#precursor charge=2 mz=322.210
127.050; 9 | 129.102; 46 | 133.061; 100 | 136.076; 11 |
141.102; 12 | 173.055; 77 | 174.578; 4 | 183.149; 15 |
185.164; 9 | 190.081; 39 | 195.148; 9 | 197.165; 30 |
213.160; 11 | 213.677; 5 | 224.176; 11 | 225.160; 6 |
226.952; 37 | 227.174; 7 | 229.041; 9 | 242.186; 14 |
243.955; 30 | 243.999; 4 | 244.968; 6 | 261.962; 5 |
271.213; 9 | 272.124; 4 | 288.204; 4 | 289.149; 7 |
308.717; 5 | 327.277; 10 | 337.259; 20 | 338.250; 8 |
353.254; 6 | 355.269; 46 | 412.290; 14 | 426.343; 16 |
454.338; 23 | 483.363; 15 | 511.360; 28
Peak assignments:
133.061 → y2
190.081 → y3
289.149 → y4
242.186 → b2
355.269 → b3
454.338 → b4
511.360 → b5
224.176 → b2-H2O
225.160 → b2-NH3
337.259 → b3-H2O
327.277 → a3
426.343 → a4
483.363 → a5
185.164 → internal-LV-CO
213.160 → internal-LV
Peptide candidates:
* LKLVGGG: 60%

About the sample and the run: The sample analysed here came from Homo sapiens. Experimental condition: material: frontal cortex; clinical group: Alzheimer's disease. Peptides were generated by digestion with Lys-N. MS instrument: Orbitrap Eclipse | fragmentation: HCD.